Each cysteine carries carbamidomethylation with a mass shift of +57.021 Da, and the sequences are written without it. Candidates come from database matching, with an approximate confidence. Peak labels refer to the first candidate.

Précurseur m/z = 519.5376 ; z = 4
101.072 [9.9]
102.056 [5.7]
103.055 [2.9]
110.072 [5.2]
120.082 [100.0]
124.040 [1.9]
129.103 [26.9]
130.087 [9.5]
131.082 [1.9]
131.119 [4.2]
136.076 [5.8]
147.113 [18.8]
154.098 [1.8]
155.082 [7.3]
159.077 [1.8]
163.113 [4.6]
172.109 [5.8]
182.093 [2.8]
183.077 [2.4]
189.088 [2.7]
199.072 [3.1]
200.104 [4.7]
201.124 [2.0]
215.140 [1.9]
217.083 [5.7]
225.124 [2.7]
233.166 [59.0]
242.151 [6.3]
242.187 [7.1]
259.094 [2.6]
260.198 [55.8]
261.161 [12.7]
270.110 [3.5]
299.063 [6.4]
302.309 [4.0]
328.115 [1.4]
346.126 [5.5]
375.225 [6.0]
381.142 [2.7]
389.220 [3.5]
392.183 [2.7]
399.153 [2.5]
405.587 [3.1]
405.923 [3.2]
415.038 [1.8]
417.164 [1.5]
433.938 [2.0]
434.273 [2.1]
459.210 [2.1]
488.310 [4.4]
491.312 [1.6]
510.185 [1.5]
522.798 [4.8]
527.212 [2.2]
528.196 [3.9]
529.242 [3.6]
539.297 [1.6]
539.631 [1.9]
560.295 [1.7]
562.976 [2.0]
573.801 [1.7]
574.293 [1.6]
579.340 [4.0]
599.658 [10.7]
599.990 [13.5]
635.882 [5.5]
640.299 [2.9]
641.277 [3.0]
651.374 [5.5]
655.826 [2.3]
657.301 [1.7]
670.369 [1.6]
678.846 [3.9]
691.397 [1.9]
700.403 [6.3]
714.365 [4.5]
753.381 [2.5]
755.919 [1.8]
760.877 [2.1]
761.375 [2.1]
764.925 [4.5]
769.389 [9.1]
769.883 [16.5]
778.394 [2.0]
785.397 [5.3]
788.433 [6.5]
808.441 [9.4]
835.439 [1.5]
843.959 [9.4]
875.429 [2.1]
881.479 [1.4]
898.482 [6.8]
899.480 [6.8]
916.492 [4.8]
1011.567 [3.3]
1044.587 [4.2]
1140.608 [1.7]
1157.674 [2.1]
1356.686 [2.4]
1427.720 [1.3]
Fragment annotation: {"y1 +K": 147.113, "y2 +L": 260.198, "y3 +D": 375.225, "y4 +I": 488.310, "y5 +Y": 651.374, "y6 +H": 788.433, "y7 +Q": 916.492, "y8 +K": 1044.587, "y8++": 522.798, "y9 +L": 1157.674, "y9++": 579.340, "y10++ +L": 635.882, "y11++ +E": 700.403, "y12++ +E": 764.925, "y13++ +S": 808.441, "y13+++": 539.297, "y14++ +A": 843.959, "y14+++": 562.976, "b2 +FL": 261.161, "b3 +Q": 389.220, "y1-H2O": 129.103, "y1-NH3": 130.087, "y2-H2O": 242.187, "y7-H2O": 898.482, "y11-H2O++": 691.397, "y12-H2O++": 755.919, "y14-NH3++": 835.439, "a2": 233.166, "internal-AS-CO": 131.082, "internal-AS": 159.077, "internal-QA-CO": 172.109, "internal-SE-CO": 189.088, "internal-SE-H2O": 199.072, "internal-QA": 200.104, "internal-SE": 217.083, "internal-LQ": 242.151, "internal-EE": 259.094, "internal-SEE-H2O": 328.115, "internal-SEE": 346.126, "internal-YID": 392.183, "internal-ASEE": 417.164, "internal-SEEL": 459.210, "internal-HYID": 529.242, "imm Q": 101.072, "imm E": 102.056, "imm H": 110.072, "imm F": 120.082, "imm Y": 136.076, "y13+++ iso1": 539.631, "y7-H2O iso1": 899.480}
Possible identities:
- FLQASEELLKQHYIDLK (confident)
Modifications: none | Formula: C96H151N23O28 | Cleavages seen: 15 of 16 | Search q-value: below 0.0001 | Organism: Bos taurus

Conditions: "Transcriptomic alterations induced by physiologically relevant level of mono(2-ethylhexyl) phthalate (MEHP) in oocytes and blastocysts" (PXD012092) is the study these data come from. The sample was prepared from Bos taurus. Experimental condition: material: in vitro matured oocytes (pool of 200). Enzyme: trypsin. MS used: Q Exactive.